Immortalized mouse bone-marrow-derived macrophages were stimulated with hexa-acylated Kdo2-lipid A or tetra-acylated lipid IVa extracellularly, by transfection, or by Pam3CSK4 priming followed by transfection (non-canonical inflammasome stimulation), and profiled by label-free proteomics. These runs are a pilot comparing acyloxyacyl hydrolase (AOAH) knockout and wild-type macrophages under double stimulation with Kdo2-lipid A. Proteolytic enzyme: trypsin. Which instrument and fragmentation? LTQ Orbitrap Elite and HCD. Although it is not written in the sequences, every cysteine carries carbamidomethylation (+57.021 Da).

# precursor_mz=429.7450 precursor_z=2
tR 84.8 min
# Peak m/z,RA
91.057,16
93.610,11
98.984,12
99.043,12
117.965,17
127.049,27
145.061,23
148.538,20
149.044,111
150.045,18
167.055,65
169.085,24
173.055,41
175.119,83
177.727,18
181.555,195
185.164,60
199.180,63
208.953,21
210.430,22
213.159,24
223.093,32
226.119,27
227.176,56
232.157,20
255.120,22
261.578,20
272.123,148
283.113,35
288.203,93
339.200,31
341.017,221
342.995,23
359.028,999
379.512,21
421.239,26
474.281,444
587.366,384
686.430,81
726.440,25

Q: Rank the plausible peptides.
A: GDVLWLR
Conf.: 98%

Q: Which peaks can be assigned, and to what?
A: 175.119 y1, 288.203 y2, 474.281 y3, 587.366 y4, 686.430 y5, 173.055 b2, 272.123 b3, 145.061 a2

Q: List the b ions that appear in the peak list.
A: b2 and b3.

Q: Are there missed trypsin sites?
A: Zero.

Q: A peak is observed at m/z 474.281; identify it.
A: The ion observed at m/z 474.281 is y3. It represents the last 3 residues (WLR), charge 1+.